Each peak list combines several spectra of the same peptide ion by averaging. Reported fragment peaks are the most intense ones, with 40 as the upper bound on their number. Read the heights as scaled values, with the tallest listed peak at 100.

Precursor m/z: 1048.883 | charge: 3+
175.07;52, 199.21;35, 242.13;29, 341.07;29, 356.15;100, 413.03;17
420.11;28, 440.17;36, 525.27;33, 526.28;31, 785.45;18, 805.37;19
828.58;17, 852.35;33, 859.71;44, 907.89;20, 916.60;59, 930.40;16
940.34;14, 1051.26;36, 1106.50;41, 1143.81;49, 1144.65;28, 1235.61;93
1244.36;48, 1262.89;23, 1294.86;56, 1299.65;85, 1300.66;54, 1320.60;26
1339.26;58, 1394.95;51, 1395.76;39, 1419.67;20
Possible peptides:
1) EIILSTNSGQ[Deamidated]IGVLPNHAPINTAVDM[Oxidation]GPLR, 85%
2) something unlisted, 15%
Modified residues: deamidation on Q10 and oxidation on M26
Molecular formula: C136H226N38O45S
Calculated mass: 3143.6285 Da
Protein: ATP synthase epsilon chain, chloroplastic (atpE, P00835)
Protein positions: 21-50
Protein's organism: Zea mays
Order taken from the database: E1-I3, L4-S5, N7-S8, G9-Q10, I11-V13, P15-A18, P19-L29
Marked peaks: 356.15 b3 | 1299.65 y12 | 916.60 y17++ | 1294.86 y25++ | 1300.66 y12 M+1 | 175.07 y1 | 1394.95 y27++ | 1143.81 y22++ | 1244.36 y24++ | 859.71 y16++ | 1051.26 y20++ | 907.89 y17-NH3++ or y17-H2O++ | 785.45 y7-H2O | 930.40 y27+++

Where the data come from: The material is from Zea mays. Fragmentation: HCD. Expect fragment mass errors of up to 0.5 m/z.